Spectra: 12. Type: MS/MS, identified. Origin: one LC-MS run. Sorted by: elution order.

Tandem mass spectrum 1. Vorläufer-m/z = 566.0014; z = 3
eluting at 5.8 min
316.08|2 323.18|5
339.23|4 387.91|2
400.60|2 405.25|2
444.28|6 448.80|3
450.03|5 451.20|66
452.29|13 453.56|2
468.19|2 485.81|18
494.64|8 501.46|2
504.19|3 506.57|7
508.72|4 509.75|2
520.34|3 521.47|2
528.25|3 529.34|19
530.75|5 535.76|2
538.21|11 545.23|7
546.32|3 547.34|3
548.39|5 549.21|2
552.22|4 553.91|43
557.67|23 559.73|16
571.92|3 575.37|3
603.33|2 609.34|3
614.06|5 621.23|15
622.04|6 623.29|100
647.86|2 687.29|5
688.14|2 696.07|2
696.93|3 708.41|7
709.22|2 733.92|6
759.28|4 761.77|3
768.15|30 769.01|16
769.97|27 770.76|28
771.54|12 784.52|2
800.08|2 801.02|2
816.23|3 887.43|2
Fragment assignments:
- y1 +K(+304.21), 451.20
- y3 +GL, 621.23
- y4 +S, 708.41
- y6(2+) +ST, 448.80
- b2 +(+304.21)-QA, 504.19
- b6, 887.43
- b8(2+) +TS, 538.21
- b10(2+) +GL, 623.29
- b7-H2O(2+), 485.81
- b8-H2O(2+), 529.34
- b9-H2O(2+), 557.67
- y1 isotope, 452.29
- y3 isotope, 622.04
- y4 isotope, 709.22
Call: (+304.21)-QAPAQSTSGLK(+304.21)
Confidence: near certain
Precursor error: +2.8 ppm | Intensity explained: 48% | Backbone bonds with an ion: 6 of 10 | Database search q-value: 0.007

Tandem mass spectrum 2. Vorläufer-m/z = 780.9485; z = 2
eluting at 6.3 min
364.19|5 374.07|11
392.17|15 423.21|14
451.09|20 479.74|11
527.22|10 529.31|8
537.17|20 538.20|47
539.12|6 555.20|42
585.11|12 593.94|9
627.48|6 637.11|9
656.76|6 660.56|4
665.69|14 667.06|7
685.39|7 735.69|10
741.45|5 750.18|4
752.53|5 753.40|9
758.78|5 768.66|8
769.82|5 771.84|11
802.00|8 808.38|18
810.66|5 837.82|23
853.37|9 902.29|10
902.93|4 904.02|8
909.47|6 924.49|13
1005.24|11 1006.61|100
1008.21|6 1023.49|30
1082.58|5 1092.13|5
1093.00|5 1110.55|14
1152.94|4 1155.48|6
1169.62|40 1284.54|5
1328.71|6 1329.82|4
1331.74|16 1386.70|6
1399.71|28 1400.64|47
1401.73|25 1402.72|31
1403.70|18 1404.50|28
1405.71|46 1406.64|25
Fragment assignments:
- y2 +SK(+304.21), 538.20
- y5 +GNV, 808.38
- y6 +T, 909.47
- y7 +P, 1006.61
- y8 +Y, 1169.62
- b1 +(+304.21)-S, 392.17
- b2 +Y, 555.20
- b4 +PT, 753.40
- b6 +GN, 924.49
- b7 +V, 1023.49
- b8 +S, 1110.55
- b2-H2O, 537.17
- a1, 364.19
- a2, 527.22
- a8, 1082.58
- prec-H2O(2+), 771.84
- y2 isotope, 539.12
Call: (+304.21)-SYPTGNVSK(+304.21)
Confidence: near certain
Precursor error: +3.6 ppm | Intensity explained: 41% | Backbone bonds with an ion: 7 of 8 | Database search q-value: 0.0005

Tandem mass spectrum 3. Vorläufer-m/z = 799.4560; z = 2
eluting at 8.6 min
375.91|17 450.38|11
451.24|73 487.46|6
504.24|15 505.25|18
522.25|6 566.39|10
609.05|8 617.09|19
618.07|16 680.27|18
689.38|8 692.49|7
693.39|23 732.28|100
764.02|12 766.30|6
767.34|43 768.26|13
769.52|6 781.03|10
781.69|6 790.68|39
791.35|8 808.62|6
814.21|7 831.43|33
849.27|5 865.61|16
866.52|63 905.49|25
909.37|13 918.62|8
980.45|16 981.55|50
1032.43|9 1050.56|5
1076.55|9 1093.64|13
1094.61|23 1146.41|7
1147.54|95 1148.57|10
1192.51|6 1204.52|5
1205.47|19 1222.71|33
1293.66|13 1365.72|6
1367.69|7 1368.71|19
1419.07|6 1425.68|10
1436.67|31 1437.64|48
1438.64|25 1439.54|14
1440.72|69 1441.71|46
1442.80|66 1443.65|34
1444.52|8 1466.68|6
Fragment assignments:
- y1 +K(+304.21), 451.24
- y2 +D, 566.39
- y3 +N, 680.27
- y4 +S, 767.34
- y5 +V, 866.52
- y6 +D, 981.55
- y7 +L, 1094.61
- y8 +Q, 1222.71
- b2 +(+304.21)-AQ, 504.24
- b3 +L, 617.09
- b4 +D, 732.28
- b5 +V, 831.43
- b6 +S, 918.62
- b7 +N, 1032.43
- b8 +D, 1147.54
- y5-NH3, 849.27
- y7-H2O, 1076.55
- y8-H2O, 1204.52
- y8-NH3, 1205.47
- b2-NH3, 487.46
- b5-NH3, 814.21
- prec-H2O(2+), 790.68
- y4 isotope, 768.26
- b8 isotope, 1148.57
Call: (+304.21)-AQLDVSNDK(+304.21)
Confidence: near certain
Precursor error: +2.6 ppm | Intensity explained: 51% | Backbone bonds with an ion: 8 of 8 | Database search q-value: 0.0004

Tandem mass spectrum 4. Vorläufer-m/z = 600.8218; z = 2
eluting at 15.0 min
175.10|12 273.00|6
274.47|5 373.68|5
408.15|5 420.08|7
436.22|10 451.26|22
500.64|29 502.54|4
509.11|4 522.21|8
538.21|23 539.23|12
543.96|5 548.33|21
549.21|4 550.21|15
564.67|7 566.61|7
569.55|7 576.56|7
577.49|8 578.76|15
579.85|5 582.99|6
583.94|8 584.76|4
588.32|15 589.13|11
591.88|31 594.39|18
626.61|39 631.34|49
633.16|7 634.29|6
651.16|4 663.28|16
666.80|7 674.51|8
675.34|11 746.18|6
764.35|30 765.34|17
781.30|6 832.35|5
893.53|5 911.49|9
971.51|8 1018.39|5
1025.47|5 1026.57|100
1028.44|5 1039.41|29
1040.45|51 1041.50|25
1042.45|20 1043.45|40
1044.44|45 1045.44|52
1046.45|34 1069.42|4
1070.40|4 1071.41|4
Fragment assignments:
- y1 +R, 175.10
- y4 +TFD, 538.21
- y6 +NL, 765.34
- b1 +(+304.21)-M, 436.22
- b2 +N, 550.21
- b3 +L, 663.28
- b4 +T, 764.35
- b5 +F, 911.49
- b6 +D, 1026.57
- y2-NH3, 273.00
- y3-NH3, 420.08
- b5-H2O, 893.53
- a1, 408.15
- a2, 522.21
- prec-H2O(2+), 591.88
Call: (+304.21)-MNLTFDR
Confidence: near certain
Precursor error: +1.2 ppm | Intensity explained: 29% | Backbone bonds with an ion: 6 of 6 | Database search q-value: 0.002

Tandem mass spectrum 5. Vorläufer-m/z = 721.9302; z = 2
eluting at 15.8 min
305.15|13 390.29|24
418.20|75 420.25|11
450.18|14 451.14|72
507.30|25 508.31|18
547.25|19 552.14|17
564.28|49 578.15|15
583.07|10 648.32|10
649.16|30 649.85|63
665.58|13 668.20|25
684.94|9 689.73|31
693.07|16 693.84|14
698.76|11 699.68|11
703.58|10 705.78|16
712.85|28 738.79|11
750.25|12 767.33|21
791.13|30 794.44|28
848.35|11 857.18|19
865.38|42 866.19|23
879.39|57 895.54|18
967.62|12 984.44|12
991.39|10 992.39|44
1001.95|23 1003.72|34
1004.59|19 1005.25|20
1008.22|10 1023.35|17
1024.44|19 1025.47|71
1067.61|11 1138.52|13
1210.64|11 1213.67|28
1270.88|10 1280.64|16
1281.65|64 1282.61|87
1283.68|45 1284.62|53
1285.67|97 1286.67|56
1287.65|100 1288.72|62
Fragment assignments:
- y1 +K(+304.21), 451.14
- y2 +L, 564.28
- y4 +TE, 794.44
- y5 +A, 865.38
- y6 +C(+57.02), 1025.47
- b1 +(+304.21)-L, 418.20
- b2 +C(+57.02), 578.15
- b3 +A, 649.16
- b4 +T, 750.25
- b5 +E, 879.39
- b6 +L, 992.39
- y2-NH3, 547.25
- a1, 390.29
- prec-H2O(2+), 712.85
- y5 isotope, 866.19
Call: (+304.21)-LC(+57.02)ATELK(+304.21)
Confidence: near certain
Precursor error: +2.4 ppm | Intensity explained: 32% | Backbone bonds with an ion: 6 of 6 | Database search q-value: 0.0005

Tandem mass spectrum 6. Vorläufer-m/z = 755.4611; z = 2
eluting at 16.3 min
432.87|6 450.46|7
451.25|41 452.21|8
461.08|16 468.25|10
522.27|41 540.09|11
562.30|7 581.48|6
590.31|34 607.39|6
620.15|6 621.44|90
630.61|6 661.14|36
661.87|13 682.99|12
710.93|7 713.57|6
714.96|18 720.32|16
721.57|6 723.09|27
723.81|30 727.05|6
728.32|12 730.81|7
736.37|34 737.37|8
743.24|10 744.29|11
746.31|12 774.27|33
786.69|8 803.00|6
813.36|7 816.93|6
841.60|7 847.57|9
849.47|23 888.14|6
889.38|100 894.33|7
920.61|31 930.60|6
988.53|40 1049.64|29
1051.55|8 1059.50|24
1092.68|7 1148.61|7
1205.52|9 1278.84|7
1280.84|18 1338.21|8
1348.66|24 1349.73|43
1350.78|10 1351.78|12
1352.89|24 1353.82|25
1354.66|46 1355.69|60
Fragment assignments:
- y1 +K(+304.21), 451.25
- y2 +A, 522.27
- y3 +V, 621.44
- y4 +D, 736.37
- y5 +I, 849.47
- y6 +A, 920.61
- y7 +E, 1049.64
- y8 +V, 1148.61
- b3 +(+304.21)-GVE, 590.31
- b5 +AI, 774.27
- b6 +D, 889.38
- b7 +V, 988.53
- b8 +A, 1059.50
- a3, 562.30
- prec-H2O(2+), 746.31
- y1 isotope, 452.21
- y4 isotope, 737.37
Call: (+304.21)-GVEAIDVAK(+304.21)
Confidence: near certain
Precursor error: +3.5 ppm | Intensity explained: 46% | Backbone bonds with an ion: 8 of 8 | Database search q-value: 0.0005

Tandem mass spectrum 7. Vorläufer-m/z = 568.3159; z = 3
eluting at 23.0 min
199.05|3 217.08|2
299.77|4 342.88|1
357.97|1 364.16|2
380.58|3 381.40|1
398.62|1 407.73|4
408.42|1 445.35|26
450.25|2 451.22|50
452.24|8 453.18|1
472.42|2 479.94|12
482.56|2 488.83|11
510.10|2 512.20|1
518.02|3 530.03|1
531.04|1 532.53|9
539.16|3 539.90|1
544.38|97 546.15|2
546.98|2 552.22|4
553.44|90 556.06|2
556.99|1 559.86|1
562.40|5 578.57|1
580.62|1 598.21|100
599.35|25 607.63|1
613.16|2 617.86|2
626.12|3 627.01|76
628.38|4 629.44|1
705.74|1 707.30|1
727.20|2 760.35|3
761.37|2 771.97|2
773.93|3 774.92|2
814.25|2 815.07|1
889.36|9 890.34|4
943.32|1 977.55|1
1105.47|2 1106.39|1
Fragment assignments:
- y1 +K(+304.21), 451.22
- y2 +F, 598.21
- y2(2+), 299.77
- y3 +E, 727.20
- y3(2+), 364.16
- y4(2+) +S, 407.73
- b4, 760.35
- b4(2+), 380.58
- b5 +E, 889.36
- b5(2+), 445.35
- b6(2+) +S, 488.83
- b7 +E, 1105.47
- b7(2+), 553.44
- b8(2+) +F, 627.01
- b6-H2O(2+), 479.94
- b7-H2O(2+), 544.38
- prec-H2O(3+), 562.40
- y1 isotope, 452.24
- y2 isotope, 599.35
- b5 isotope, 890.34
- b7 isotope, 1106.39
Call: (+304.21)-LNPMESEFK(+304.21)
Confidence: near certain
Precursor error: +2.2 ppm | Intensity explained: 86% | Backbone bonds with an ion: 5 of 8 | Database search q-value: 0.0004

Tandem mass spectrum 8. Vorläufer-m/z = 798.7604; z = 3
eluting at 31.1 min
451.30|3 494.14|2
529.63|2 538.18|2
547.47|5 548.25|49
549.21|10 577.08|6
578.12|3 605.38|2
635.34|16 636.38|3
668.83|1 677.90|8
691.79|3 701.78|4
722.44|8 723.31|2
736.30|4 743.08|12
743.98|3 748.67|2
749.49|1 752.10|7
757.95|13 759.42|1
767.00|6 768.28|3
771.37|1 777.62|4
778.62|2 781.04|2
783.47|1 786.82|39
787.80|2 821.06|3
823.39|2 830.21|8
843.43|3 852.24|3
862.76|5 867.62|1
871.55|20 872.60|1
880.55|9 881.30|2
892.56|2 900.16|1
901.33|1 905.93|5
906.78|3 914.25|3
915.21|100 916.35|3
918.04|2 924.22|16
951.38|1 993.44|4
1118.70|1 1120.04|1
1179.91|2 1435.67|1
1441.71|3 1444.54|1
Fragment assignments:
- y1 +K(+304.21), 451.30
- y2 +P, 548.25
- y3 +S, 635.34
- y4 +T, 736.30
- b6, 993.44
- b10(2+), 722.44
- b15(2+), 924.22
- b9-H2O(2+), 677.90
- b14-H2O(2+), 871.55
- b15-H2O(2+), 915.21
- y12(2+) or b11(2+), 757.95
- y13(2+) or b12(2+), 786.82
- y2 isotope, 549.21
- y3 isotope, 636.38
Call: (+304.21)-EEIFGLDTYAAGSTSPK(+304.21)
Confidence: near certain
Precursor error: +0.7 ppm | Intensity explained: 66% | Backbone bonds with an ion: 6 of 16 | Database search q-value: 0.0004

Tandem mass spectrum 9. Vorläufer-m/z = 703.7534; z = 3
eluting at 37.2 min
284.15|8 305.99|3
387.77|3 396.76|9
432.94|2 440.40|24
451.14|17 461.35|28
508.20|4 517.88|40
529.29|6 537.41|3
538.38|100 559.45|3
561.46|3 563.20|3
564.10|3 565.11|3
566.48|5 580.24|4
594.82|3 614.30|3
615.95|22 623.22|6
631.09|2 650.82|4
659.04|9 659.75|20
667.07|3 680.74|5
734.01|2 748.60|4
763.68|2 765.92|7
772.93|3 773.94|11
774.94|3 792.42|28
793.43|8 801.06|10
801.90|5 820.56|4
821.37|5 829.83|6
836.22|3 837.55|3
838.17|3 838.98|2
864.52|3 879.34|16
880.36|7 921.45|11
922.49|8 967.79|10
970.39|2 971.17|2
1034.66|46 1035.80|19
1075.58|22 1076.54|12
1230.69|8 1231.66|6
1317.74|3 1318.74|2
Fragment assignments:
- y1 +K(+304.21), 451.14
- y2 +E, 580.24
- y4 +PD, 792.42
- y4(2+), 396.76
- y5 +S, 879.34
- y5(2+), 440.40
- y7 +PV, 1075.58
- y7(2+), 538.38
- y8(2+) +L, 594.82
- y9(2+) +G, 623.22
- b5, 864.52
- b6 +G, 921.45
- b6(2+), 461.35
- b7 +L, 1034.66
- b7(2+), 517.88
- b8(2+) +P, 566.48
- b9 +V, 1230.69
- b9(2+), 615.95
- b10 +S, 1317.74
- b10(2+), 659.75
- y4 isotope, 793.43
- y5 isotope, 880.36
- b6 isotope, 922.49
- b7 isotope, 1035.80
- y7 isotope, 1076.54
- b9 isotope, 1231.66
- b10 isotope, 1318.74
Call: (+304.21)-ILVAYGLPVSPDEK(+304.21)
Confidence: near certain
Precursor error: +1.9 ppm | Intensity explained: 75% | Backbone bonds with an ion: 8 of 13 | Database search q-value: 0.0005

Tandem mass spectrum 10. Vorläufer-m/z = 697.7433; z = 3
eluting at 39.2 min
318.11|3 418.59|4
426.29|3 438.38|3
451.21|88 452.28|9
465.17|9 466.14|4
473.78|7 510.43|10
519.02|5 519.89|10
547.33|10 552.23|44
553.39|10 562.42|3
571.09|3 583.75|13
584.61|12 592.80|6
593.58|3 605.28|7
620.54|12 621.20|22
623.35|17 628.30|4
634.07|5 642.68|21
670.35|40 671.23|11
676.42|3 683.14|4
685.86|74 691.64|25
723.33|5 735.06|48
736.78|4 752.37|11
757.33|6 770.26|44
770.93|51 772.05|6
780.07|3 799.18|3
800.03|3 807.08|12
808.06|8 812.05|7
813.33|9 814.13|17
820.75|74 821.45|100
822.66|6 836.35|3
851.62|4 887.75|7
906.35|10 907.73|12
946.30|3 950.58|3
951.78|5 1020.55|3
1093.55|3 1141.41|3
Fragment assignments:
- y1 +K(+304.21), 451.21
- y2 +T, 552.23
- y3 +A, 623.35
- y4 +E, 752.37
- y5 +V, 851.62
- y5(2+), 426.29
- b6(2+), 473.78
- b7 +F, 1093.55
- b7(2+), 547.33
- b8(2+) +F, 621.20
- b9(2+) +V, 670.35
- b10(2+) +E, 735.06
- b11(2+) +A, 770.26
- b12(2+) +T, 821.45
- y3-H2O, 605.28
- prec-H2O(3+), 691.64
- y1 isotope, 452.28
- y2 isotope, 553.39
Call: (+304.21)-NLPFVAFFVEATK(+304.21)
Confidence: near certain
Precursor error: +2.6 ppm | Intensity explained: 50% | Backbone bonds with an ion: 7 of 12 | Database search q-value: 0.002

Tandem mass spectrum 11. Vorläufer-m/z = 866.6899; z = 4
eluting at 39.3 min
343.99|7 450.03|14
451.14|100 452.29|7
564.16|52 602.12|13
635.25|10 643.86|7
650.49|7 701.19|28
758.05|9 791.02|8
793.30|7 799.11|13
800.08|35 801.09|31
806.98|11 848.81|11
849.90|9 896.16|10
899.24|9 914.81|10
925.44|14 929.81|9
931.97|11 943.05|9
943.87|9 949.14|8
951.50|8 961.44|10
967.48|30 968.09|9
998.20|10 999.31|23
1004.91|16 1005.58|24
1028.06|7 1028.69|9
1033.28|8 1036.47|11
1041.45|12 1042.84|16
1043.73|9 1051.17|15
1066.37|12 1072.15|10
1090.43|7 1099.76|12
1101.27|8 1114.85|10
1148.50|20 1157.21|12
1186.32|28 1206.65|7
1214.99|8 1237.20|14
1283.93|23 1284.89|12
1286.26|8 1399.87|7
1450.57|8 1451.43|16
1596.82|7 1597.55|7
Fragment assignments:
- y1 +K(+304.21), 451.14
- y2 +L, 564.16
- y3 +A, 635.25
- y14(2+), 925.44
- y17(2+) +ETV, 1090.43
- b3 +(+42.01)-SDV, 343.99
- b5 +EE, 602.12
- b6 +V, 701.19
- b7 +V, 800.08
- b18(2+), 1036.47
- b19(2+) +A, 1072.15
- b21(2+) +EV, 1186.32
- b26(2+), 1450.57
- b14-NH3, 1597.55
- b23-H2O(2+), 1283.93
- y1 isotope, 452.29
Call: (+42.01)-SDVEEVVEVQEETVVEQTAEVTIEDALK(+304.21)
Confidence: very likely
Precursor error: +0.3 ppm | Intensity explained: 39% | Backbone bonds with an ion: 12 of 27 | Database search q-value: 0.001

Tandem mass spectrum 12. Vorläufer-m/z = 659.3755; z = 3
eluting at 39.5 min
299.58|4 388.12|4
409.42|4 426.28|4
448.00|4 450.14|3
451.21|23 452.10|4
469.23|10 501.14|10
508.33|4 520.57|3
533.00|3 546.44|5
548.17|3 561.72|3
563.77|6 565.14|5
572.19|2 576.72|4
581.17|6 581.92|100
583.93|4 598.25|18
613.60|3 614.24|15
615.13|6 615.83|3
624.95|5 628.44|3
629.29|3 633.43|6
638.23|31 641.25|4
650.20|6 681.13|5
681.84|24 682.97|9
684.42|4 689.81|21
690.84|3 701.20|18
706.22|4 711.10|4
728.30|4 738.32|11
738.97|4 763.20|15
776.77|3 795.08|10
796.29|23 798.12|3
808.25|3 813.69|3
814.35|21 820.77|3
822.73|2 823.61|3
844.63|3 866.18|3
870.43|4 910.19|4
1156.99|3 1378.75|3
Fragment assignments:
- y1 +K(+304.21), 451.21
- y2 +F, 598.25
- y2(2+), 299.58
- y5(2+) +PEL, 469.23
- y7(2+) +PQ, 581.92
- y8(2+) +L, 638.23
- y9(2+) +S, 681.84
- y10(2+) +L, 738.32
- y11(2+) +L, 795.08
- y12(2+) +V, 844.63
- b3 +(+42.01)-MDV, 388.12
- b4 +L, 501.14
- b5 +L, 614.24
- b6 +S, 701.20
- b7 +L, 814.35
- b11(2+), 633.43
- b12 +L, 1378.75
- b12(2+), 689.81
- b13(2+) +F, 763.20
- b7-H2O, 796.29
- y1 isotope, 452.10
- b5 isotope, 615.13
Call: (+42.01)-MDVLLSLPQPELFK(+304.21)
Confidence: near certain
Precursor error: +2.0 ppm | Intensity explained: 71% | Backbone bonds with an ion: 10 of 13 | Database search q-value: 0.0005

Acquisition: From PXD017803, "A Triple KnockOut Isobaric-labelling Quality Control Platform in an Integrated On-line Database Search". The sample was taken from Saccharomyces cerevisiae. Proteins were cut into peptides with trypsin. The fragments were produced by CID. MS2 resolution: low (0.5 m/z tolerance).